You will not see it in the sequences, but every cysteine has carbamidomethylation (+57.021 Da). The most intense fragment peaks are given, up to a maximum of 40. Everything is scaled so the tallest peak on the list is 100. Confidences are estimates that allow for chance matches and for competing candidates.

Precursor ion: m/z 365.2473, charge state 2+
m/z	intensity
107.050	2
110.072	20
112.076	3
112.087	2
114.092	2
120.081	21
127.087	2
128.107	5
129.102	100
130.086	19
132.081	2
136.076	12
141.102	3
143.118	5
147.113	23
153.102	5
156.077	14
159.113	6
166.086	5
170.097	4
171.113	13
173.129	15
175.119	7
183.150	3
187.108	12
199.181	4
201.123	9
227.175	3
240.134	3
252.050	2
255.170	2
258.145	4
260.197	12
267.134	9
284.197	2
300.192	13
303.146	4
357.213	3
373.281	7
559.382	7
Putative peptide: LGSVLLK (prob. 0.99)
Modifications: none | Calculated mass: 728.4796 Da | Share of listed intensity explained: 55% | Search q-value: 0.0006
Fragment annotation:
147.11,y1
260.20,y2
373.28,y3
559.38,y5
171.11,b2
258.15,b3
357.21,b4
129.10,y1-H2O
130.09,y1-NH3
300.19,y6-NH3^2+
153.10,b2-H2O
240.13,b3-H2O
143.12,a2

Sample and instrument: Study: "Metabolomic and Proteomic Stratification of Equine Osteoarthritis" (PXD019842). The sample is from Equus caballus. Sample conditions: material: synovial fluid; extract: ProteoMiner depleted. Proteins were proteolysed with trypsin. The instrument in this experiment was Q Exactive.